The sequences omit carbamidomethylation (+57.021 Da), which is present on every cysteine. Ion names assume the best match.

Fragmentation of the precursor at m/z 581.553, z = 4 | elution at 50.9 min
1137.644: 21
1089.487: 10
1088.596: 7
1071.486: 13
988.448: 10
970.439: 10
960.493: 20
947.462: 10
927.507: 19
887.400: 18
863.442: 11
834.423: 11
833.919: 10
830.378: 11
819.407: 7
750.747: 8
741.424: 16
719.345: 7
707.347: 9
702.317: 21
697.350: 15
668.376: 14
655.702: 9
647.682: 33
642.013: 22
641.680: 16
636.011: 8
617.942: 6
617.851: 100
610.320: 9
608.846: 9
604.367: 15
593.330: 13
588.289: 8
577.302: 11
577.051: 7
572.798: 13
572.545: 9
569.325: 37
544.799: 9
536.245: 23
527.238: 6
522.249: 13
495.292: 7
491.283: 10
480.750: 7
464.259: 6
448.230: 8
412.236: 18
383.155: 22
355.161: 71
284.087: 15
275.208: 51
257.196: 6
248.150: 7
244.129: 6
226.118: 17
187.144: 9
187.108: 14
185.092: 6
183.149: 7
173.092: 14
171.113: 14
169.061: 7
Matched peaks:
169.061,b2
187.108,y3-NH3^2
244.129,internal DK
257.196,y2-H2O
275.208,y2
284.087,b3
355.161,a4
383.155,b4
412.236,y10^3
448.230,internal YRQ
464.259,y7^2
491.283,y4
536.245,b10-H2O^2
569.325,y9^2
577.051,prec-H2O^4
577.302,prec-H2O^4 isotope
593.330,y15^3
604.367,y5
608.846,y10-H2O^2
617.851,y10^2
647.682,y16^3
668.376,y11^2
702.317,b6
741.424,y6
830.378,b7
887.400,b8
927.507,y7
970.439,b9-H2O
988.448,b9
1071.486,b10-H2O
1089.487,b10
1137.644,y9
Peptide candidates:
- (pyro)-QGDVYRQGTTPPIWHLTDKK: 0.99
Monoisotopic mass: 2322.1757 Da; Matched intensity: 66%; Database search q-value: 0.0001

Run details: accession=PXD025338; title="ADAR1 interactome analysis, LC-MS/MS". organism=Homo sapiens. The sample: strain: HEK-293T; material: cells. The protease used was trypsin. Instrument = Q Exactive; fragmentation = HCD.